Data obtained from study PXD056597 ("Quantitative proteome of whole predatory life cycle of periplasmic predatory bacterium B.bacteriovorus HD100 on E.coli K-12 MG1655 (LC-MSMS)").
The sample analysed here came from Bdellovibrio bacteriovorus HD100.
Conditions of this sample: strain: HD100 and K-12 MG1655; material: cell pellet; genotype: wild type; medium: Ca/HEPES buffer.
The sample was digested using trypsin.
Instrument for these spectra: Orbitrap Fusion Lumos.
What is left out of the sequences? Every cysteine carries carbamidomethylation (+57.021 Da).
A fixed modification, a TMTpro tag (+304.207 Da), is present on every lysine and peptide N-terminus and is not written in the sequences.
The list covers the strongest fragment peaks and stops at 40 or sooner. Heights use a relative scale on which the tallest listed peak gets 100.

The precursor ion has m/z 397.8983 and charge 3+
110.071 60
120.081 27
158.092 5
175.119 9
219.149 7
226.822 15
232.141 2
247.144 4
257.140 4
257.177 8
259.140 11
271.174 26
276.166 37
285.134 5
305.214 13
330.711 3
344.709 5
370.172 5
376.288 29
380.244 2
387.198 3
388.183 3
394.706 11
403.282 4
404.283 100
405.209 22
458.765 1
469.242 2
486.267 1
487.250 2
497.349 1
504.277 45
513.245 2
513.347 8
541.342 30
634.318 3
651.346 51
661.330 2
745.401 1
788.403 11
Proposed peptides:
1. VHFVETR (0.99)
Formula: C48[13C]7H87N13[15N]2O14
Bonds covered: 6 of 6
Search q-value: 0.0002
Protein's organism: Bdellovibrio bacteriovorus
Order not fixed by the main ion series: none
Marked peaks:
* 110.07 = imm(H)
* 120.08 = imm(F)
* 158.09 = y1-NH3
* 175.12 = y1
* 219.15 = int(FV-CO)
* 247.14 = int(FV)
* 257.14 = int(HF-CO)
* 259.14 = y2-NH3
* 271.17 = b2++
* 276.17 = y2
* 285.13 = int(HF)
* 305.21 = whole tag
* 344.71 = b3++
* 376.29 = a1
* 387.20 = y3-H2O
* 388.18 = y3-NH3
* 394.71 = y6++
* 404.28 = b1
* 405.21 = y3
* 458.77 = b5++
* 486.27 = y4-H2O
* 487.25 = y4-NH3
* 504.28 = y4
* 513.25 = int(HFVE)
* 513.35 = a2
* 541.34 = b2
* 634.32 = y5-NH3
* 651.35 = y5
* 788.40 = y6